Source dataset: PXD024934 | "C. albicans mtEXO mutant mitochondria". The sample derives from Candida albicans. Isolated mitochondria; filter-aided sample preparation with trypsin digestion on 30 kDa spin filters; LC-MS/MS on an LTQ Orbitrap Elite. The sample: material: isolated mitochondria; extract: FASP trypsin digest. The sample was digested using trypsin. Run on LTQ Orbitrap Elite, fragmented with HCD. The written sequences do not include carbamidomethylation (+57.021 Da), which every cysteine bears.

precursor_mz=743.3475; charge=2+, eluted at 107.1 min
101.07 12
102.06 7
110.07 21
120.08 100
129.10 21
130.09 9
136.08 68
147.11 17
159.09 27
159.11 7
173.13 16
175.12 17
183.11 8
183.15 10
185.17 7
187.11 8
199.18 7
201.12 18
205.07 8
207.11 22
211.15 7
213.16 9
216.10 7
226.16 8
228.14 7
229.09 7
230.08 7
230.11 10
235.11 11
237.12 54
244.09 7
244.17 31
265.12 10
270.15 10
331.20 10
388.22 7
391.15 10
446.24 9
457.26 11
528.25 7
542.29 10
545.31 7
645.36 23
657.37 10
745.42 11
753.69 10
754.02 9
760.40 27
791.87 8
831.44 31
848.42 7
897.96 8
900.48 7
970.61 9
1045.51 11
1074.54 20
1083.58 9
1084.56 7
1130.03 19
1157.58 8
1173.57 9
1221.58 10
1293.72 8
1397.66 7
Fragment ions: [(147.11, "y1 +K"), (244.17, "y2 +P"), (331.20, "y3 +S"), (388.22, "y4 +G"), (645.36, "y7 +GSL"), (831.44, "y8 +W"), (1074.54, "y10 +GW"), (1221.58, "y11 +M(ox)"), (265.12, "b2 +TY"), (129.10, "y1-H2O"), (130.09, "y1-NH3"), (226.16, "y2-H2O"), (1157.58, "y11-CH4SO"), (237.12, "a2"), (391.15, "int M(ox)GW"), (136.08, "imm Y"), (159.09, "imm W")]
Likeliest peptide: TYM(ox)GWWGSLGSPK (prob. 99%)
Theoretical neutral mass: 1484.6758 Da
Matched intensity: 39%
Bonds covered: 8 of 12
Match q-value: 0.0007
From protein: Cytochrome b-c1 complex subunit 8, mitochondrial (QCR8, A0A1D8PHA2)
Protein positions: 9-21
Termini: one end was not made by the enzyme
Order not shown by the fragments: T1-Y2, G4-W5, G7-L9